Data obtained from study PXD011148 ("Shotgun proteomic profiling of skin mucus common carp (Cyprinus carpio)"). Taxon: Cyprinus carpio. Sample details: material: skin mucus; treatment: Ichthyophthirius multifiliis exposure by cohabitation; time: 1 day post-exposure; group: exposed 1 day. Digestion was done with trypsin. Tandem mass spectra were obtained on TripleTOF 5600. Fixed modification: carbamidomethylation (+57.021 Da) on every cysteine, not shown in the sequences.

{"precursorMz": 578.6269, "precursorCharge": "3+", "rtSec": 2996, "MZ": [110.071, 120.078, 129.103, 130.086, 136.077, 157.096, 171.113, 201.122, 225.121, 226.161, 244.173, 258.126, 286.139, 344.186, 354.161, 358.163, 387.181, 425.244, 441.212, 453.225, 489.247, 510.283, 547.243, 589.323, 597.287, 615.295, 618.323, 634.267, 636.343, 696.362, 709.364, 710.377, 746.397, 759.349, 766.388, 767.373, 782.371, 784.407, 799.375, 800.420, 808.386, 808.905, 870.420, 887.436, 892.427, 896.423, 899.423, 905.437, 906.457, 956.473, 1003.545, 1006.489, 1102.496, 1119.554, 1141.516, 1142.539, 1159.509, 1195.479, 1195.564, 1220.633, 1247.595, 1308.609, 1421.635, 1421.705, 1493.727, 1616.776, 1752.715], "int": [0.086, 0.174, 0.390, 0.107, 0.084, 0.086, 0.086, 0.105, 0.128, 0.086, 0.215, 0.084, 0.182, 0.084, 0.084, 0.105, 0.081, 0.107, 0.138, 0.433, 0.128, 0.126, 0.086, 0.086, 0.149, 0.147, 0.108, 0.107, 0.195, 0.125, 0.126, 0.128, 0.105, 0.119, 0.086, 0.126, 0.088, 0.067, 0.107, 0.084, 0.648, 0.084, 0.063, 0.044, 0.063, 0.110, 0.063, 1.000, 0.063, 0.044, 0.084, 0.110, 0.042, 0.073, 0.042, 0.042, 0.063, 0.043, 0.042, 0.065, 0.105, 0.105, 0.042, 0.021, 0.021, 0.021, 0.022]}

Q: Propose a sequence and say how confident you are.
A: GVEVETITPGDGSTFPK, 99%

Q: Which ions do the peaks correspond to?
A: imm. F = 120.078 | a2 = 129.103 | y1-NH3 = 130.086 | b2 = 157.096 | b3 = 286.139 | internal EVE = 358.163 | y9^2 = 453.225 | b6-H2O = 597.287 | b6 = 615.295 | y6-H2O = 618.323 | y6 = 636.343 | b7-H2O = 710.377 | y8 = 808.386 | y9-H2O = 887.436 | y9 = 905.437 | y10 = 1006.489 | y11 = 1119.554 | y12 = 1220.633

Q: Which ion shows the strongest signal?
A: That's y9 at m/z 905.437, in other words the last 9 residues (PGDGSTFPK), charge 1+.

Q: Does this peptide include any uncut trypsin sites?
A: No missed sites.

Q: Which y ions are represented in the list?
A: y6, y8, y9, y10, y11 and y12.

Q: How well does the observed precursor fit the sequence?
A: The deviation from the calculated m/z of 578.6246 is +4.0 ppm.